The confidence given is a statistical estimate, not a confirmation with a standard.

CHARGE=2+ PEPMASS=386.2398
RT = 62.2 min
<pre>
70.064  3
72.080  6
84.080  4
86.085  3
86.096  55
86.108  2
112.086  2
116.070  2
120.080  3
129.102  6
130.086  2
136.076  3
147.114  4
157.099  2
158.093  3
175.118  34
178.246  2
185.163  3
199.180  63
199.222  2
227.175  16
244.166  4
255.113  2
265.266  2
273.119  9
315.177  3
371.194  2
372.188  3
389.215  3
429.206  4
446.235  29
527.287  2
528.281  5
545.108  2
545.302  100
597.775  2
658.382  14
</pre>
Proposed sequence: IIVGVDR
Confidence: 98%
Mods: none | Formula: C34H62N10O10 | Mass error: +0.0 ppm | Intensity explained: 86% | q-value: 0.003 | Measured neutral mass: 770.465 Da
Annotation: y5 (545.302); a2 (199.180); imm L/I (86.096); y1 (175.118); y4 (446.235); b2 (227.175); y6 (658.382); y2-NH3 (273.119); imm V (72.080); y5-NH3 (528.281); y4-NH3 (429.206); y3-NH3 (372.188); y3 (389.215); y1-NH3 (158.093); imm R-NH3 (112.086); internal VGVD (371.194); y5-H2O (527.287)

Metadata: Sample conditions: organism: Saccharomyces cerevisiae. The sample was digested using trypsin. Fragmentation method: HCD.